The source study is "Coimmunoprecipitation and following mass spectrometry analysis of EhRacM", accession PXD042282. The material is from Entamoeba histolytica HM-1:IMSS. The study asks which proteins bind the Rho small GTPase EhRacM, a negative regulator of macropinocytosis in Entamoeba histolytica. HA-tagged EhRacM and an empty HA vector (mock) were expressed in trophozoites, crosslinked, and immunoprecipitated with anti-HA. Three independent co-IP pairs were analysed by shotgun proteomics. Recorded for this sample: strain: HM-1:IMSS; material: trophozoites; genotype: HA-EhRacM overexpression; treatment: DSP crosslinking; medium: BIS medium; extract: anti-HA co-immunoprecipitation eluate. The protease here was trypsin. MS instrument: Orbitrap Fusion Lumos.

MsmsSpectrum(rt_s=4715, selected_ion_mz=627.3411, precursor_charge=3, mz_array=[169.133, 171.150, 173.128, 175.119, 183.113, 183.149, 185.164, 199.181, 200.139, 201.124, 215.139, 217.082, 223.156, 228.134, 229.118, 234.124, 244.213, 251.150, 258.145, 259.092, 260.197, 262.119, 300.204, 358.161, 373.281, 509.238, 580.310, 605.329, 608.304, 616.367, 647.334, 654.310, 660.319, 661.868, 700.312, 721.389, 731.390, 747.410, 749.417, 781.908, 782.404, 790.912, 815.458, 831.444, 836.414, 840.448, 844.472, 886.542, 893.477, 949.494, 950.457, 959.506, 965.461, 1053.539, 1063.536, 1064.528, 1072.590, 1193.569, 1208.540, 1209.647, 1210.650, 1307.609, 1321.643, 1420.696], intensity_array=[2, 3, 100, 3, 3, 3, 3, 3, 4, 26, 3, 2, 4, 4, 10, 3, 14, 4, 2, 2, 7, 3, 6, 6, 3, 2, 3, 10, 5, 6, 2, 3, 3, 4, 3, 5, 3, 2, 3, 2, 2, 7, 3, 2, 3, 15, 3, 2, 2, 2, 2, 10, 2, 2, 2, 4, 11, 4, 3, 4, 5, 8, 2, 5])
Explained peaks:
a2+: 173.128
b2-H2O+: 183.113
int NI-CO: 200.139
b2+: 201.124
int LH-CO: 223.156
int NI: 228.134
int VE: 229.118
int LH: 251.150
int EE: 259.092
y2+: 260.197
int VEE: 358.161
y3+: 373.281
int EELH: 509.238
y10++: 605.329
y5+: 616.367
y11++: 661.868
y6+: 731.390
y13-H2O++: 781.908
y13-NH3++: 782.404
y13++: 790.912
y14-H2O++: 831.444
y14++: 840.448
y7+: 844.472
y8+: 959.506
y9+: 1072.590
y10+: 1209.647
y10+ isotope: 1210.650
Interpretation: SIVEELHIDLDENIIK
Chance of being right: 99%
Modified residues: none
Formula: C83H138N20O29
Monoisotopic mass: 1878.9939 Da
Intensity explained: 67%
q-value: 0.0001
Source protein: Ubiquitin-activating enzyme, putative (EHI_020270, C4M7T9)
Precursor neutral mass: 1879.001 Da